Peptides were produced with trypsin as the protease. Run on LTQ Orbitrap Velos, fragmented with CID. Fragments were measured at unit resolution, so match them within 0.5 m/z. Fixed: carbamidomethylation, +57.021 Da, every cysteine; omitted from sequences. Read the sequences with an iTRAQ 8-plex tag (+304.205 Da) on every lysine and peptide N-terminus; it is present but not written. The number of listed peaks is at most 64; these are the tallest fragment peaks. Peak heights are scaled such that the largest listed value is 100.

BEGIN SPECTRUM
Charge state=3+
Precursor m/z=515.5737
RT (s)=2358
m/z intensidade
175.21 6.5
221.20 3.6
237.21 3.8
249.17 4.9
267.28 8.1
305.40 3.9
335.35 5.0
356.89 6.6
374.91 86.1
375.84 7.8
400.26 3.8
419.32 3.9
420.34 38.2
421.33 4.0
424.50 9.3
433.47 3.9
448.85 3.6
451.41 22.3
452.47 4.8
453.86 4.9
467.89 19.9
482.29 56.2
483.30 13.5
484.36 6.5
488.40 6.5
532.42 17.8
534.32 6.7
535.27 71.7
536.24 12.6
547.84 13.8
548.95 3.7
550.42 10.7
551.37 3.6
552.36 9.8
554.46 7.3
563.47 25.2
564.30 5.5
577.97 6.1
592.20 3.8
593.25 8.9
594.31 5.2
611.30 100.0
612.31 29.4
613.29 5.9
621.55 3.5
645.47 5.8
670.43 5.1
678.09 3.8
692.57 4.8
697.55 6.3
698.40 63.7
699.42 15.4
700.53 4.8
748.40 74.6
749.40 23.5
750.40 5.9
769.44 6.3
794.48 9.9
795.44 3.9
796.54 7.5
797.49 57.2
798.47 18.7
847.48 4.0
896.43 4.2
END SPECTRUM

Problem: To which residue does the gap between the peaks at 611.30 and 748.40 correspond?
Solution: gap=137.10; residue=histidine (H); residue mass=137.06

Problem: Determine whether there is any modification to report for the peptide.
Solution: No, none.

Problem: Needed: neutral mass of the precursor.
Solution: 1543.699 Da, from (m/z − 1.00728) × 3.

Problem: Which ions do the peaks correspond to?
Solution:
y1 175.21
y2 335.35
y3 482.29
y4 611.30
y5 748.40
y5++ 374.91
y6 847.48
y6++ 424.50
y8++ 563.47
b1 420.34
b2 535.27
b3 698.40
b4 797.49
b5++ 467.89
b6++ 532.42
a3 670.43
b1 M+1 421.33
y3 M+1 483.30
b2 M+1 536.24
y4 M+1 612.31
b3 M+1 699.42
y5 M+1 749.40
b4 M+1 798.47

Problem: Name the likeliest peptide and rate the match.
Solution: DDYVHEFCR (prob. 99%)

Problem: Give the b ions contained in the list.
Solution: b1, b2, b3, b4, b5 and b6.